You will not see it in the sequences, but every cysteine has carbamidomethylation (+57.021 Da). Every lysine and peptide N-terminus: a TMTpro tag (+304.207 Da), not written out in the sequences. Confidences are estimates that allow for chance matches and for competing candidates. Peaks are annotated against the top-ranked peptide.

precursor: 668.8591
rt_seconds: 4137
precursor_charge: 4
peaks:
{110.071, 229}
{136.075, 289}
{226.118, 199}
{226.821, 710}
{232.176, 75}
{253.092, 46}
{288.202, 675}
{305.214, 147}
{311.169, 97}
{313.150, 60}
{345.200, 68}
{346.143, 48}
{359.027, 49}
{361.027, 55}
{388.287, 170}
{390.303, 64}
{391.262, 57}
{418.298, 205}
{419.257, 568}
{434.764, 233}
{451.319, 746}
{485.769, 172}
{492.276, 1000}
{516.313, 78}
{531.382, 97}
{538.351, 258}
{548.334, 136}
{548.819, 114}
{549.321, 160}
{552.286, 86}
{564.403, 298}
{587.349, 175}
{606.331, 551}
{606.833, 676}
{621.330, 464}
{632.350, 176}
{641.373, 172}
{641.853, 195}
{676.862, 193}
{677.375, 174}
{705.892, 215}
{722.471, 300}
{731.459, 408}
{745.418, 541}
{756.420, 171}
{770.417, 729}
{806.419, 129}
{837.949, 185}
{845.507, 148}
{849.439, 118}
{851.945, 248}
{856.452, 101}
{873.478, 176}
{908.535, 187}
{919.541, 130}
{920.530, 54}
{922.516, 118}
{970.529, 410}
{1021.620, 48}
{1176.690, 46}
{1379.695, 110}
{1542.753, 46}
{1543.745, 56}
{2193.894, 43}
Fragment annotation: 136.08: Imm-Y | 288.20: y2 | 305.21: intact tag | 313.15: internal-PQS | 391.26: a1 | 419.26: b1 | 485.77: y9^2+ | 516.31: y4 | 587.35: y5 | 621.33: b2 | 641.37: b5^2+ | 677.38: internal-DKE | 705.89: b6^2+ | 745.42: y7 | 770.42: b7^2+ | 806.42: internal-DKEE | 849.44: b4 | 851.95: b8^2+ | 856.45: y8-17 | 873.48: y8 | 970.53: y9
Call: NW[Oxidation]IDKEEYPQSAAIDLR (prob. 0.90)
Mods: oxidation on W2
Chemical formula: C107[13C]14H188N26[15N]4O37
Monoisotopic mass: 2671.4103 Da
Precursor mass error: -1.1 ppm
Intensity explained: 39%
Neutral mass: 2671.407 Da
Residues whose order the peaks leave open: I3-D4, S11-A12, I14-D15, L16-R17

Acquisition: Proteins were subjected to digestion with trypsin. The mass spectrometer used for acquisition was Orbitrap Fusion Lumos.